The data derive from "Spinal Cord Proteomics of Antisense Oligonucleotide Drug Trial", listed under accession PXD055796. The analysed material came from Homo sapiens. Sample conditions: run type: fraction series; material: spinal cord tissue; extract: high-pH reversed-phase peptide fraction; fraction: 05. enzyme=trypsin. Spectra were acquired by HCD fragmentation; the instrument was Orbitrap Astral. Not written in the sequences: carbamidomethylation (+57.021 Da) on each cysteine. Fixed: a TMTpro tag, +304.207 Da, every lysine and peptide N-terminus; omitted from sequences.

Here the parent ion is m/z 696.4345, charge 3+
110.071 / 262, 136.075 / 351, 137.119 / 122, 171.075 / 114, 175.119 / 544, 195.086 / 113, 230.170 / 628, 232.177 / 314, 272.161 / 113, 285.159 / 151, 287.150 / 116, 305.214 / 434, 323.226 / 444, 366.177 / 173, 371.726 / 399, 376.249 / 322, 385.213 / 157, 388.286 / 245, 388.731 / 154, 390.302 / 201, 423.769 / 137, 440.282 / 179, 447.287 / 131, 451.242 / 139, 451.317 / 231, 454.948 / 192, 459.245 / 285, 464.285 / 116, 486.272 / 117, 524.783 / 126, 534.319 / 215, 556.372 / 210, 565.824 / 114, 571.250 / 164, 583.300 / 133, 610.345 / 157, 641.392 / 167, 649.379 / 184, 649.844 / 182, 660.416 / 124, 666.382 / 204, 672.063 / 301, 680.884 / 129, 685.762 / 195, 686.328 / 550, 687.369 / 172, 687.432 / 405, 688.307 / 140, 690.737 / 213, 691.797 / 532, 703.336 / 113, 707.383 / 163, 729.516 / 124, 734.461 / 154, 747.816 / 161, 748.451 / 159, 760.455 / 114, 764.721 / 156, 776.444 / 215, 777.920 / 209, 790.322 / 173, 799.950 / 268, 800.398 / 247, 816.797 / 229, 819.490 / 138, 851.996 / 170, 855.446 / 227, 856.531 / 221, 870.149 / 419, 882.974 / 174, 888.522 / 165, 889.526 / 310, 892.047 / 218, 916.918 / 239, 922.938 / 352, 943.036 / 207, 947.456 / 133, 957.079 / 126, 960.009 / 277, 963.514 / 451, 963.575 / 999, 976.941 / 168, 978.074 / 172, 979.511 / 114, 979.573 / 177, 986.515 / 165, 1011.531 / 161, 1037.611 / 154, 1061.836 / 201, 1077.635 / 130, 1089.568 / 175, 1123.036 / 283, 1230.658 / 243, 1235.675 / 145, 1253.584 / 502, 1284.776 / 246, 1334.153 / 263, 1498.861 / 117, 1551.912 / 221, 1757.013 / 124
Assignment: AASLELSEVKK
Conf.: 0.90
Modified residues: only the fixed ones | Molecular formula: C75[13C]21H166N16[15N]6O27 | Calculated mass: 2086.2819 Da | Explained intensity: 11% | Backbone bonds with an ion: 7 of 10 | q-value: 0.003 | Species: Homo sapiens | Neutral mass: 2086.282 Da | Stretches of unproven order: L4-E5, E8-K10
What each peak is:
y1 451.317
y4++ 556.372
y10++ 856.531
b1 376.249
b2 447.287
b3 534.319
b5 776.444
b6 889.526
a5 748.451
intact tag 305.214